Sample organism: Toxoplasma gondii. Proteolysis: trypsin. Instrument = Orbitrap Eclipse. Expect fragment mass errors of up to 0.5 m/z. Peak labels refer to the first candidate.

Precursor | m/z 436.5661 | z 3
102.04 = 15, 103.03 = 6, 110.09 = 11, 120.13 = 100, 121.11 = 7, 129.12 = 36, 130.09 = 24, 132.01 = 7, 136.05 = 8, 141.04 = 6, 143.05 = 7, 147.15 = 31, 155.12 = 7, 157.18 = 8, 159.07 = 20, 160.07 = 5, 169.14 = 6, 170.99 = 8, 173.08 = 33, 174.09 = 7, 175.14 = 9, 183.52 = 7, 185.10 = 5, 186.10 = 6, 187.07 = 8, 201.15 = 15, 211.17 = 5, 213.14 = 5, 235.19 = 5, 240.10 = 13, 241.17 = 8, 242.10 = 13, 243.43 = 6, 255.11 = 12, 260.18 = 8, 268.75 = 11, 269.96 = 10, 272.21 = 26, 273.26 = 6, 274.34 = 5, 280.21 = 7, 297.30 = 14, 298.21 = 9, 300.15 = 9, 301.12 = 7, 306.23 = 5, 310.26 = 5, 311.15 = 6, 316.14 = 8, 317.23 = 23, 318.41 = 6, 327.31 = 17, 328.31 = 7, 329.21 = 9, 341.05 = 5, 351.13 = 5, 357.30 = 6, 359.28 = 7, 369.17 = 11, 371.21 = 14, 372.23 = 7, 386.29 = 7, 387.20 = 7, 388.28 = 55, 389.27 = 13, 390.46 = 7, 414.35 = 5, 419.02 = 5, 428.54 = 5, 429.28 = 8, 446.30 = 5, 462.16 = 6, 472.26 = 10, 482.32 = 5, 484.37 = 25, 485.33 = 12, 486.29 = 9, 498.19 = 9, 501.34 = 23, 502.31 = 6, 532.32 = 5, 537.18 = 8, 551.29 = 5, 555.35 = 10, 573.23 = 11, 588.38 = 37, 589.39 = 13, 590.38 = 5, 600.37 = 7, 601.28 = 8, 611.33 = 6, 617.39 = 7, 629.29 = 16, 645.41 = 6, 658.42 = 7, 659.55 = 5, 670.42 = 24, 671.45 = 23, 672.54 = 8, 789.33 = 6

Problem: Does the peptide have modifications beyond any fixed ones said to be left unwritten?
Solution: Modifications to report: none.

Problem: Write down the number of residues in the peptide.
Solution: Its length is 12 residues.

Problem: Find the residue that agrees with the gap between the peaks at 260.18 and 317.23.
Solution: That is a gap of 57.05, so it matches glycine (G) (residue mass 57.02).

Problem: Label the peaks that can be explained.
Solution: 102.04 [a1] | 120.13 [immonium F] | 129.12 [y1-H2O] | 147.15 [y1] | 159.07 [y3++] | 240.10 [b2-H2O] | 260.18 [y2] | 317.23 [y3] | 369.17 [b3-H2O] | 371.21 [y4-NH3] | 387.20 [b3] | 388.28 [y4] | 389.27 [y4 isotope] | 498.19 [b4-H2O] | 501.34 [y5] | 502.31 [y5 isotope] | 573.23 [b5] | 588.38 [y6] | 589.39 [y6 isotope]

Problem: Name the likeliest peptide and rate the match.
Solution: EKEEGFSLAGLK
ID confidence: probable
Not ruled out: nothing close

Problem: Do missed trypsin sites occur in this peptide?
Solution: 1 missed, following K2.

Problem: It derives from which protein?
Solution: DnaJ domain-containing protein (TGME49_232050, A0A125YZM0), residues 138 to 149.